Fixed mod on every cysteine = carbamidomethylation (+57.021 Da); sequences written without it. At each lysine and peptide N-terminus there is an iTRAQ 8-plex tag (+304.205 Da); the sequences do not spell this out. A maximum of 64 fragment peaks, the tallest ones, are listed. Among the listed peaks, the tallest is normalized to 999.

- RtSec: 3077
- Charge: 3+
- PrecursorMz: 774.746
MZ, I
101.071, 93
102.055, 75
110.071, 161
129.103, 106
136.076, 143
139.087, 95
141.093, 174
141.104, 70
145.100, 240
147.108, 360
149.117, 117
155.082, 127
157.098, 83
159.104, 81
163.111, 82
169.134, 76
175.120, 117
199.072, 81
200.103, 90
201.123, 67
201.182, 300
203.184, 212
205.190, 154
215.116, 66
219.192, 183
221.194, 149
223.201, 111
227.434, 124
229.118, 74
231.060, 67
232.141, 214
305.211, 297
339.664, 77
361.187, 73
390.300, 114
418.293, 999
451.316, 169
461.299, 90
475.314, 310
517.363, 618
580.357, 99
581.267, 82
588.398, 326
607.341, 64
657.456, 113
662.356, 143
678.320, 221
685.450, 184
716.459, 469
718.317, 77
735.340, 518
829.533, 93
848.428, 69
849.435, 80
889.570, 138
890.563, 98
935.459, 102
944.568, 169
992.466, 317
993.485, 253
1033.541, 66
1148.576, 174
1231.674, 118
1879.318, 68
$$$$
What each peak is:
175.120 → y1
232.141 → y2
361.187 → y3
581.267 → y5
678.320 → y6
339.664 → y6++
735.340 → y7
848.428 → y8
935.459 → y9
992.466 → y10
1148.576 → y12
418.293 → b1
517.363 → b2
588.398 → b3
716.459 → b4
829.533 → b5
944.568 → b6
1231.674 → b9
215.116 → y2-NH3
718.317 → y7-NH3
390.300 → a1
129.103 → internal GV-CO
155.082 → internal GP
157.098 → internal GV
200.103 → internal AQ
201.123 → internal SL
229.118 → internal LD
101.071 → Q immonium
102.055 → E immonium
136.076 → Y immonium
305.211 → whole tag
Possible sequences:
1. LVAQLDTEGVGSLGPGYEGR: confident
Modifications: only the fixed ones
Measured neutral mass: 2321.216 Da
Stretches of unproven order: T7-E8, G16-Y17

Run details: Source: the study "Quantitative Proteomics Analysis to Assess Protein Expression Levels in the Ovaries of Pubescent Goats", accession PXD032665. Organism of origin: Capra hircus. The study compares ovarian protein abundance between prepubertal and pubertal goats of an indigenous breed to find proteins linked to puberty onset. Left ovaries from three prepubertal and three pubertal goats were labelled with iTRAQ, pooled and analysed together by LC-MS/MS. Sample details: strain: Anhui white goat; material: ovary; itraq mix: prepubertal and pubertal ovaries. The digestion used trypsin. The instrument was Q Exactive HF.